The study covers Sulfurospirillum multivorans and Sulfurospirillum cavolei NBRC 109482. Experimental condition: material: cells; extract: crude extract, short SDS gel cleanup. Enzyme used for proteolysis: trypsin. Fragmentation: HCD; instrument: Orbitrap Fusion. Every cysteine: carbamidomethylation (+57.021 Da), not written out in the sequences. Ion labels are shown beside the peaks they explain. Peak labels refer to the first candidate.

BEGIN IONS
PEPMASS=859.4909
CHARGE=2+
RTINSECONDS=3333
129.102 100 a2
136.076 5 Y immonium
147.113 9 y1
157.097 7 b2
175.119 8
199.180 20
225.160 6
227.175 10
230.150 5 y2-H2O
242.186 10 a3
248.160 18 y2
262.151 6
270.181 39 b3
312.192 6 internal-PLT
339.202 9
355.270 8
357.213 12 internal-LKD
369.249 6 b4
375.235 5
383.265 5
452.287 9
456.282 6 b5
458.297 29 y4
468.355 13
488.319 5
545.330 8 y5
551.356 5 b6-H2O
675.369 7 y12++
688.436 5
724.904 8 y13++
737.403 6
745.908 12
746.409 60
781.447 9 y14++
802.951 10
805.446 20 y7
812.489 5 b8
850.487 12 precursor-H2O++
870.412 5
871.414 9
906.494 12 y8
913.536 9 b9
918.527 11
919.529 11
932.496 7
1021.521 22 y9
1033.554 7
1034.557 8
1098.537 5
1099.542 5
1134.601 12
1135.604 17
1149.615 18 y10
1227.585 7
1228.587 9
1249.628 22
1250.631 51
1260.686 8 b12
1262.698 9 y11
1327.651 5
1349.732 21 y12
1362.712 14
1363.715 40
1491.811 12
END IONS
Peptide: GVLVSLKDTPYSPLTK (confident)
Calculated mass: 1716.9662 Da
Protein's organism: Sulfurospirillum multivorans
Probable co-eluting peptide: IIKIDTDTESIIISR (2+, m/z 858.99): 175.119: y1 | 227.175: b2 | 262.151: y2 | 355.270: b3 | 375.235: y3 | 468.355: b4 | 488.319: y4 | 688.436: y6 | 918.527: y8 | 1033.554: y9 | 1134.601: y10 | 1249.628: y11 | 1362.712: y12